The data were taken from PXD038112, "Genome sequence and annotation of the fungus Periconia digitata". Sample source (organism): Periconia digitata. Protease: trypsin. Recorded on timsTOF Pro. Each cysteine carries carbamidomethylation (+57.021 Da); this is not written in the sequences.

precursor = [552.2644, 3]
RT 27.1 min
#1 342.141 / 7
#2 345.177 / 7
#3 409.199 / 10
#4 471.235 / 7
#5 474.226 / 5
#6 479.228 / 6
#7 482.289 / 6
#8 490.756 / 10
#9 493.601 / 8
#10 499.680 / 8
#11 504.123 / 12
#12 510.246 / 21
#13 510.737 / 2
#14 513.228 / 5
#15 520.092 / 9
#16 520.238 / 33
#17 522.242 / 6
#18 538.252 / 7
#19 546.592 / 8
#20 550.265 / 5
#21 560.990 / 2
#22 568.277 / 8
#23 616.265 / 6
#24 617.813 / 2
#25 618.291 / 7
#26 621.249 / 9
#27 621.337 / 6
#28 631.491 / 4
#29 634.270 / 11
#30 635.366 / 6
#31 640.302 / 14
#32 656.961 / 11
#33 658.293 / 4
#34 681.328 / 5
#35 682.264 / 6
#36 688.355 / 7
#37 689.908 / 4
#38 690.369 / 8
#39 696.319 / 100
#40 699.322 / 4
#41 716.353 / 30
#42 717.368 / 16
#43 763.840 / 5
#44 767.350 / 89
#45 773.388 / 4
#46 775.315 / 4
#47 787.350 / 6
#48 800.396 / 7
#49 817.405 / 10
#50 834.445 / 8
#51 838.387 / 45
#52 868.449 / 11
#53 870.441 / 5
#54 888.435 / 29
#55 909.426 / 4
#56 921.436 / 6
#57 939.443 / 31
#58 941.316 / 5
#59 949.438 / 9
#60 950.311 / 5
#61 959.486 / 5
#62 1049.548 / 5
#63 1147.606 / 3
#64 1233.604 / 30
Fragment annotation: 409.20 y3 +FDK | 510.25 y4 +T | 696.32 y6 +GE | 767.35 y7 +A | 838.39 y8 +A | 939.44 y9 +T | 568.28 y11²⁺ +PV | 699.32 y13²⁺ +FD | 763.84 y14²⁺ +E | 520.24 b4 | 716.35 b6 +PV | 817.41 b7 +T | 888.44 b8 +A | 959.49 b9 +A | 921.44 y9-H2O | 800.40 b7-NH3 | 870.44 b8-H2O | 471.24 b9-H2O²⁺ | 546.59 precursor-NH3³⁺
What it could be:
1) KEFDPVTAAGETFDK (prob. 0.99)
Monoisotopic mass: 1653.7886 Da
Explained intensity: 58%
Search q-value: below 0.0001
From protein: Phosphatidylinositol transfer protein SFH5 (PDIGIT_LOCUS13756, A0A9W4UQR0)
Stretches of unproven order: F3-D4, P5-V6, G10-E11, F13-K15